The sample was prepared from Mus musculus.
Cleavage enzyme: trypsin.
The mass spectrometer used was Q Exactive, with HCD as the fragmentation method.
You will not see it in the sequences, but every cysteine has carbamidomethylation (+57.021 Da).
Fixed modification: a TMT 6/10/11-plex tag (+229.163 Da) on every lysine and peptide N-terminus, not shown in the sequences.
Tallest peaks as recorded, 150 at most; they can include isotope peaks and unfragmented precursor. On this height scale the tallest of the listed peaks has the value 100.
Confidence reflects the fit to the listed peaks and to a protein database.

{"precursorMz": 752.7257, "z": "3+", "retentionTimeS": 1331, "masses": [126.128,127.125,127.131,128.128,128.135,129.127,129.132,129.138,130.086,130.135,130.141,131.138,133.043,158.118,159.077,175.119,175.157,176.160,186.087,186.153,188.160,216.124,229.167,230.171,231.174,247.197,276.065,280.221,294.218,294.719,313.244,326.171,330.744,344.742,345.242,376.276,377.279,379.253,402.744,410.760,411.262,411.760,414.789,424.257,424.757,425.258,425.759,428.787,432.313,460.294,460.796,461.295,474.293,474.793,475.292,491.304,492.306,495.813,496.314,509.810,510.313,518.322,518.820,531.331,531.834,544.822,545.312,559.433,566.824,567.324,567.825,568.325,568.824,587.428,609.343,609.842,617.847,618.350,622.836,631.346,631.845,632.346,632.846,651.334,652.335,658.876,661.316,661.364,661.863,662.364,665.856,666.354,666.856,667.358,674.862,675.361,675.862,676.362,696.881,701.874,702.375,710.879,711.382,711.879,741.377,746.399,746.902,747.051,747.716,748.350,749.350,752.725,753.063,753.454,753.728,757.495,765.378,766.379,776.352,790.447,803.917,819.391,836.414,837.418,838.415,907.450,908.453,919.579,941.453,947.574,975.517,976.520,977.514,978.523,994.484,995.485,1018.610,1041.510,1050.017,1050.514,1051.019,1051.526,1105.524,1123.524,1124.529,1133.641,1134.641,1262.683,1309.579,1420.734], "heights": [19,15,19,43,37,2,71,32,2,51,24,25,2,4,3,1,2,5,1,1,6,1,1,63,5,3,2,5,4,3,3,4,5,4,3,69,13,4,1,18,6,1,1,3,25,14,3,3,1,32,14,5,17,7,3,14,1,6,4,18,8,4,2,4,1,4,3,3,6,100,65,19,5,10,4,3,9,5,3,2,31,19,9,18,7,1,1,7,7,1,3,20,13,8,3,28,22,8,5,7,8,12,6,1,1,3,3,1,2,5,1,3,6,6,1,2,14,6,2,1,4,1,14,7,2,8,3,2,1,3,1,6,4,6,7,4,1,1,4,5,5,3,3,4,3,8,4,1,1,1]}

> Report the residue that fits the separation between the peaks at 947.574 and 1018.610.
Gap: 71.036 | Match: alanine (A) | Residue mass: 71.037

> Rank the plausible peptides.
KTCVADESAANCDK
How sure: very strong, 99%
Lower-ranked matches: none found

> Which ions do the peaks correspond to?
[(126.128, "reporter"), (127.125, "reporter"), (127.131, "reporter"), (128.128, "reporter"), (128.135, "reporter"), (129.127, "reporter"), (129.132, "reporter"), (129.138, "reporter"), (130.135, "reporter"), (130.141, "reporter"), (131.138, "reporter"), (133.043, "C(cam) immonium"), (159.077, "internal SA"), (186.087, "internal AN"), (230.171, "intact tag"), (231.174, "intact tag iso1"), (276.065, "internal CD"), (294.218, "b1++"), (294.719, "b1++ iso1"), (326.171, "y3++"), (344.742, "b2++"), (345.242, "b2++ iso1"), (376.276, "y1"), (377.279, "y1 iso1"), (424.757, "b3++"), (425.258, "b3++ iso1"), (425.759, "b3++ iso2"), (474.293, "b4++"), (474.793, "b4++ iso1"), (475.292, "b4++ iso2"), (491.304, "y2"), (492.306, "y2 iso1"), (509.810, "b5++"), (510.313, "b5++ iso1"), (559.433, "a1"), (567.324, "b6++"), (567.825, "b6++ iso1"), (568.325, "b6++ iso2"), (568.824, "b6++ iso3"), (587.428, "b1"), (622.836, "b7-H2O++"), (631.845, "b7++"), (632.346, "b7++ iso1"), (632.846, "b7++ iso2"), (651.334, "y3"), (652.335, "y3 iso1"), (666.354, "b8-H2O++"), (666.856, "b8-H2O++ iso1"), (667.358, "b8-H2O++ iso2"), (675.361, "b8++"), (675.862, "b8++ iso1"), (676.362, "b8++ iso2"), (701.874, "b9-H2O++"), (702.375, "b9-H2O++ iso1"), (710.879, "b9++"), (711.382, "b9++ iso1"), (711.879, "b9++ iso2"), (746.399, "b10++"), (746.902, "b10++ iso1"), (747.051, "precursor-NH3+++"), (748.350, "y4-NH3"), (749.350, "y4-NH3 iso1"), (752.725, "precursor+++"), (753.063, "precursor+++ iso1"), (765.378, "y4"), (766.379, "y4 iso1"), (819.391, "y5-NH3"), (836.414, "y5"), (837.418, "y5 iso1"), (838.415, "y5 iso2"), (907.450, "y6"), (908.453, "y6 iso1"), (919.579, "a4"), (947.574, "b4"), (994.484, "y7"), (995.485, "y7 iso1"), (1018.610, "b5"), (1105.524, "y8-H2O"), (1123.524, "y8"), (1124.529, "y8 iso1"), (1133.641, "b6"), (1134.641, "b6 iso1"), (1262.683, "b7"), (1309.579, "y10")]

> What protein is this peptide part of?
Albumin (Alb, P07724), residues 75 to 88.

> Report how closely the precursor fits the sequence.
Using the theoretical m/z of 752.7238, one obtains an error of +2.6 ppm.